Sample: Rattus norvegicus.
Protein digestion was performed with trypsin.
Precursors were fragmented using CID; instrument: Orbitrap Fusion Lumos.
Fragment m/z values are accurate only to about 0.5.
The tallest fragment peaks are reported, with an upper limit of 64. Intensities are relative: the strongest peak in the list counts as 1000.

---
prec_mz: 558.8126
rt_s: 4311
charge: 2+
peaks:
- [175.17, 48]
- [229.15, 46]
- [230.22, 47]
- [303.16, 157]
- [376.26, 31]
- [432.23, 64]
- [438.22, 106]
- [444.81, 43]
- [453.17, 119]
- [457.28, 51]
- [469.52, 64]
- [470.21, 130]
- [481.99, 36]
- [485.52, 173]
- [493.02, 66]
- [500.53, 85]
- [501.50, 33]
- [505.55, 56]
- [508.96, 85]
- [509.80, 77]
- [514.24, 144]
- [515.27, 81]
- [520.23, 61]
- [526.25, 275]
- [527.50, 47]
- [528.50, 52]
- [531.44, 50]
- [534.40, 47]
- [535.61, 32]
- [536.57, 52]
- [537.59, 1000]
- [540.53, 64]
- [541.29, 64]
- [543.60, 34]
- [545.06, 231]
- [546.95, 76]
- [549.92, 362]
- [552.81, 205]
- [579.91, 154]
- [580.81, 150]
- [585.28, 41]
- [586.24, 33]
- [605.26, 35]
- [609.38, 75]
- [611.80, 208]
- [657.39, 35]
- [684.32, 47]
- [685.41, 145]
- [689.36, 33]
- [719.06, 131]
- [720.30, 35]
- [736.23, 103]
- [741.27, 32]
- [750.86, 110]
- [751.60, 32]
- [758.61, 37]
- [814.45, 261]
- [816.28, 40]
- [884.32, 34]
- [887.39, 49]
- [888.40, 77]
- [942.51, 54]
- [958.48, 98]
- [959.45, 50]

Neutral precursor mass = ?
Multiplying (m/z − 1.00728) by 2 gives a neutral mass of 1115.611 Da.

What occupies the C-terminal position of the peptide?
Arginine [R].

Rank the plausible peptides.
(+229.16)-AAIAEEQR
Assignment confidence: 90%
Alternative assignments: none

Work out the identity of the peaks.
175.17 is y1 | 303.16 is y2 | 432.23 is y3 | 816.28 is y7 | 485.52 is b3 | 685.41 is b5 | 814.45 is b6 | 942.51 is b7 | 457.28 is a3 | 549.92 is precursor-H2O++

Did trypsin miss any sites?
There are none.

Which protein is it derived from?
Coiled-coil domain-containing protein 91 (Ccdc91, Q6AY97), residues 373 to 380 (not unique: other genes encoding it, 1).

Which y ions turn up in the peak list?
y1, y2, y3 and y7.

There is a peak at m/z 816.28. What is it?
The signal at m/z 816.28 corresponds to y7, namely the last 7 residues (AIAEEQR), charge 1+.